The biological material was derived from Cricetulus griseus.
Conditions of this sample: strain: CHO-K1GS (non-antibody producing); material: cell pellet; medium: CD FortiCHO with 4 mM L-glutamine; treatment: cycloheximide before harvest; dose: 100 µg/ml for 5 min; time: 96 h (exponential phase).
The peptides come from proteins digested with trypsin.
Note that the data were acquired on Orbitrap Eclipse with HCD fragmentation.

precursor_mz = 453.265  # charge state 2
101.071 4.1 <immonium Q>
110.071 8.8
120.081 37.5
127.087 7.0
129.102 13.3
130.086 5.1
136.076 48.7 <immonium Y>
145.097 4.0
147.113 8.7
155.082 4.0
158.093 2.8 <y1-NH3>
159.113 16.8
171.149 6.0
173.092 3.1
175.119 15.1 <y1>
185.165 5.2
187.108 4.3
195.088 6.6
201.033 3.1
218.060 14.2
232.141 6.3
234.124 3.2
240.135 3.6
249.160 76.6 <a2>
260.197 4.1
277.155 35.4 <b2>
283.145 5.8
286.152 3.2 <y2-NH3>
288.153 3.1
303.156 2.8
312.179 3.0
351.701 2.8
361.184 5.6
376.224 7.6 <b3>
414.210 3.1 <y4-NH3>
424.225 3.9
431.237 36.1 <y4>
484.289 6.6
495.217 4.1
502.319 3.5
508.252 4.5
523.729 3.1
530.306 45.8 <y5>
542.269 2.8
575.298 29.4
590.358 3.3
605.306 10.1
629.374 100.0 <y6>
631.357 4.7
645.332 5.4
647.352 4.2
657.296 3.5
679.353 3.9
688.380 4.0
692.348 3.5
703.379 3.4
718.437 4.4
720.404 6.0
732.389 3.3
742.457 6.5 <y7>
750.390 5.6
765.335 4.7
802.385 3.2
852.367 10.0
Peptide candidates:
* YIVVGAQR - secure
PTMs: none | Bond coverage: 5 of 7 | Observed mass: 904.515 Da | Order not shown by the fragments: G5-Q7
Likely also present: FYGHSC(+57.02)PFEGR, charge 3, m/z 452.87; its peaks: y2 232.141, y3 361.184, y4 508.252, y5 605.306, y6 765.335, y7 852.367